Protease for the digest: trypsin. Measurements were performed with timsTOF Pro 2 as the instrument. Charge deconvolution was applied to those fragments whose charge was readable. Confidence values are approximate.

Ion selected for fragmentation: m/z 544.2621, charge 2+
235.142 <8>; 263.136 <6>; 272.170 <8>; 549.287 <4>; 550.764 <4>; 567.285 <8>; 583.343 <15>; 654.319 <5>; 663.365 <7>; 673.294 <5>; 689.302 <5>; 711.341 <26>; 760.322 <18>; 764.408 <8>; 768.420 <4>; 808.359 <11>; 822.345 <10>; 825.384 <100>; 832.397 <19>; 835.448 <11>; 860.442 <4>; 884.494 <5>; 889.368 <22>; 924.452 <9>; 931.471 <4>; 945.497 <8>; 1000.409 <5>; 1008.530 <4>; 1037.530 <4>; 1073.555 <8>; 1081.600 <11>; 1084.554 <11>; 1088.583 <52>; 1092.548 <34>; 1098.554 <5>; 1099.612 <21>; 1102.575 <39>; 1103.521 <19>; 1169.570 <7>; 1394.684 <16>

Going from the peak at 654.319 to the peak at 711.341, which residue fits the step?
Subtraction gives 57.022, which matches the residue mass of glycine (G) (57.021).

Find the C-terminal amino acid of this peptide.
R, that is, arginine.

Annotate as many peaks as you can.
y4	567.285
y5 +S	654.319
y6 +G	711.341
y7 +N	825.384
y8 +V	924.452
b2 +YV	263.136
y7-NH3	808.359
a2	235.142

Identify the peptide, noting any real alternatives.
1. YVNGSTYQR (0.99)

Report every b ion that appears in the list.
b2.

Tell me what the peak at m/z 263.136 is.
m/z 263.136 corresponds to b2, i.e. the first 2 residues (YV), charge 1+.

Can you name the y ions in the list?
y4, y5, y6, y7 and y8.